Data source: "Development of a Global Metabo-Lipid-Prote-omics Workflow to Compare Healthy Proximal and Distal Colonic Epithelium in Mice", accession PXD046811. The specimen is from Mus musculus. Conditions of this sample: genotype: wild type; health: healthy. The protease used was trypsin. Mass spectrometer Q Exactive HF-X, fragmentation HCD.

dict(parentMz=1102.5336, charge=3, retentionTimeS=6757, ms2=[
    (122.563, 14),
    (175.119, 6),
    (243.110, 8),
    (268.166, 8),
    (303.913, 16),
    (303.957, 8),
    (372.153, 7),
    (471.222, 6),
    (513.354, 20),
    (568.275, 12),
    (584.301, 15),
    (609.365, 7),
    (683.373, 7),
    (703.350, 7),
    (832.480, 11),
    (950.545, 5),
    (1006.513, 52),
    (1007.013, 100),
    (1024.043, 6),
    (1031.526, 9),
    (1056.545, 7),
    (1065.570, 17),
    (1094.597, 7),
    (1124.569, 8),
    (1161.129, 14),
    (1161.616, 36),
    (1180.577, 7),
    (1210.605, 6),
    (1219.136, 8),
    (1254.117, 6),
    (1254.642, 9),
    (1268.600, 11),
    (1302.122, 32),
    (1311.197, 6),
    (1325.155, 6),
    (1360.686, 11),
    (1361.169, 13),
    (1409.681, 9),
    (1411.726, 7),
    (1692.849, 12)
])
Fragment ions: {"1302.122": "y22++", "1065.570": "y8", "1409.681": "y24++", "268.166": "b3-H2O", "703.350": "b7", "175.119": "y1"}
Top candidate: VSVMANTPSGPVEAFDFAEYQPELFEKFR, probability 60%